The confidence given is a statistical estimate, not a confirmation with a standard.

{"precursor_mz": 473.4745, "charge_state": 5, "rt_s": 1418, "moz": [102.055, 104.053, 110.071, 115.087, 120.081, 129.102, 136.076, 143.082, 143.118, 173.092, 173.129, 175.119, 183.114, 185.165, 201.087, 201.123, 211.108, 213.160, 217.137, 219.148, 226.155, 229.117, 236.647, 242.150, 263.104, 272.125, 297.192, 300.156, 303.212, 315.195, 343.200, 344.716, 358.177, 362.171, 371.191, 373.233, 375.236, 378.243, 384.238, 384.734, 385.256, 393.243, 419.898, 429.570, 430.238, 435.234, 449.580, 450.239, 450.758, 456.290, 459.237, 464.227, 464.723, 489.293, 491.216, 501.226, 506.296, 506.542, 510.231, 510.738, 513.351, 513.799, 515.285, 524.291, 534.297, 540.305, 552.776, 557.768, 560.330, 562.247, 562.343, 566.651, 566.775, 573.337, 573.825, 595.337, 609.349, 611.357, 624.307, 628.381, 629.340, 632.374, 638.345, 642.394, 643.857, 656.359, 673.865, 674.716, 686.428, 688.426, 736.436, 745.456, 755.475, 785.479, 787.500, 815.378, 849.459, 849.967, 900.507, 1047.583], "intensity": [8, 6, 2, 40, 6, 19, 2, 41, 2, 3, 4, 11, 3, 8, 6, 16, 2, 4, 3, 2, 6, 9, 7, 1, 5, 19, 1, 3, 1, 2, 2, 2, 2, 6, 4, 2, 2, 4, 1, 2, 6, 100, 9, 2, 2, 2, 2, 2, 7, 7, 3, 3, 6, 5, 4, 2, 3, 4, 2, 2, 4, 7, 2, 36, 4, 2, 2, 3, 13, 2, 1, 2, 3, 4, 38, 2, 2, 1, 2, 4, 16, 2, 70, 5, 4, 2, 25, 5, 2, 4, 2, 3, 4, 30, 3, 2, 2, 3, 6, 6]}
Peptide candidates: {"LVEPVKPKDAPYDGVLEKPLR": "90%"}
Modifications: none
Precursor mass error: +4.3 ppm
Bond coverage: 14 of 20
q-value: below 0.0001
Order taken from the database: L1-V2, P4-V5, K8-A10, G14-V15, P19-L20
Labelled peaks: immonium E (102.055), immonium Y (136.076), y1 (175.119), a2 (185.165), b2 (213.160), b7-H2O++ (373.233), y6++ (378.243), y3 (385.256), y11+++ (429.570), y8++ (456.290), y4 (513.351), y9++ (513.799), y14+++ (534.297), y15+++ (566.651), y10++ (595.337), y16+++ (609.349), y5 (642.394), y11++ (643.857), y18+++ (674.716), b7-H2O (745.456), y6 (755.475), y15++ (849.459), y15++ M+1 (849.967)
Further peaks fit a co-eluting peptide: AAEVFDPKAWKR (3+, m/z 473.26): b2 (143.082), b3 (272.125), y2 (303.212), b4 (371.191), y3 (489.293), y4 (560.330), y5 (688.426), y6 (785.479), y7 (900.507)

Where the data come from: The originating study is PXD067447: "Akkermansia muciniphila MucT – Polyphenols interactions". Sample from Akkermansia muciniphila ATCC BAA-835. Recorded for this sample: strain: MucT (ATCC BAA-835); material: cells; medium: basal medium; treatment: vehicle control; time: 21 h. Proteolysis was carried out with trypsin. Instrument: Orbitrap Exploris 480; fragmentation: HCD.